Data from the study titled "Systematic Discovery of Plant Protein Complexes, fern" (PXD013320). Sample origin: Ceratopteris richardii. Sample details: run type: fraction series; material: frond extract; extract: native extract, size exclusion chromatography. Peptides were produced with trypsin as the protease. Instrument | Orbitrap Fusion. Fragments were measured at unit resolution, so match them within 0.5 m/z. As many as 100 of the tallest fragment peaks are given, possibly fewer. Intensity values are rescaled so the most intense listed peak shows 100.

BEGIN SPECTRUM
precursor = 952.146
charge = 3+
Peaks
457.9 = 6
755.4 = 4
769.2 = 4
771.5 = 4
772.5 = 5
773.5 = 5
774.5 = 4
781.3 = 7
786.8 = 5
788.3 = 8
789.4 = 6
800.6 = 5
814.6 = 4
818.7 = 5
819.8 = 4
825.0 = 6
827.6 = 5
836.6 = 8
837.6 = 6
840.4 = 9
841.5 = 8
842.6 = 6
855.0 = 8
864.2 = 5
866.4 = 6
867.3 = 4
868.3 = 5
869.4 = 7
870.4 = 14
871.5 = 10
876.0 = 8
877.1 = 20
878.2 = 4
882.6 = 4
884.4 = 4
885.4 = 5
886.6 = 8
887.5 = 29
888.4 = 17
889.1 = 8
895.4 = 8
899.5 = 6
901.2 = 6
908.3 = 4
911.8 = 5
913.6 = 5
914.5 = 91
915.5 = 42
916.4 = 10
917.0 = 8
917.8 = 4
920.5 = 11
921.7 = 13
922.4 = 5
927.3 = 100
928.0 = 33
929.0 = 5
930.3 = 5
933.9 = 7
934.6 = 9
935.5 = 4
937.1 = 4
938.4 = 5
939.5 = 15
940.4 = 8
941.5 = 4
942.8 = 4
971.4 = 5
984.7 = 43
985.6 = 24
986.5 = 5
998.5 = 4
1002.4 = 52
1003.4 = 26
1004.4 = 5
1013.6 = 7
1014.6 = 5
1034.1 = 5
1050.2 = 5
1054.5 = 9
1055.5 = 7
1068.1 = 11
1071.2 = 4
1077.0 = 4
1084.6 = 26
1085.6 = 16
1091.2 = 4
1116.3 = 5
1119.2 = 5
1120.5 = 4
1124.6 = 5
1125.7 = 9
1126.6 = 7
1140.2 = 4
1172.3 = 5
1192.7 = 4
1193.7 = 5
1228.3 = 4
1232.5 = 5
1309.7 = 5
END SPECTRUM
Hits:
#1 DSPNFNLVDPPIM[Oxidation]NTVAVPSGGWAAIR (90%)
Bond coverage: 8 of 26
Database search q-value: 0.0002
Fragment ions:
b7+: 788.3
b15++: 836.6
b8-NH3+: 870.4
b16-H2O++: 877.1
b8+: 887.5
b8+ M+1: 888.4
y9+: 914.5
y9+ M+1: 915.5
b17++: 921.7
y18++: 927.3
y19++: 984.7
b9+: 1002.4
b9+ M+1: 1003.4
y10+: 1013.6
y10+ M+1: 1014.6
y11+: 1084.6
y11+ M+1: 1085.6
b12+: 1309.7